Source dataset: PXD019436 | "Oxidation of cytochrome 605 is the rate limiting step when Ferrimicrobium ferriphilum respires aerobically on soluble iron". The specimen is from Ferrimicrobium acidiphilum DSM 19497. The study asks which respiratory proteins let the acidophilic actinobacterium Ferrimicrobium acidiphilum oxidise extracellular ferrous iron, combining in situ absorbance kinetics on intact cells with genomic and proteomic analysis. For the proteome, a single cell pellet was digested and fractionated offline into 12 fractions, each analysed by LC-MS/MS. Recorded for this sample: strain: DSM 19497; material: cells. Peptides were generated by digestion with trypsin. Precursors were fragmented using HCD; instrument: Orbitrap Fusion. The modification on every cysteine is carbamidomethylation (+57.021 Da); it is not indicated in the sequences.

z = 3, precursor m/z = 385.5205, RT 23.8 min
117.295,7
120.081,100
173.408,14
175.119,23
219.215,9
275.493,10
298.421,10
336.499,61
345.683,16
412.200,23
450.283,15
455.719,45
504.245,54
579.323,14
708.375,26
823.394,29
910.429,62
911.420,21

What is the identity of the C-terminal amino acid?
R, arginine.

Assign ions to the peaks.
120.081 is imm F | 175.119 is y_1 | 336.499 is y_8+++ | 345.683 is y_5-H2O++ | 412.200 is y_6++ | 450.283 is y_3 | 455.719 is y_7++ | 504.245 is y_8++ | 579.323 is y_4 | 708.375 is y_5 | 823.394 is y_6 | 910.429 is y_7

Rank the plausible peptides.
1) FPSDEEFKR (0.99)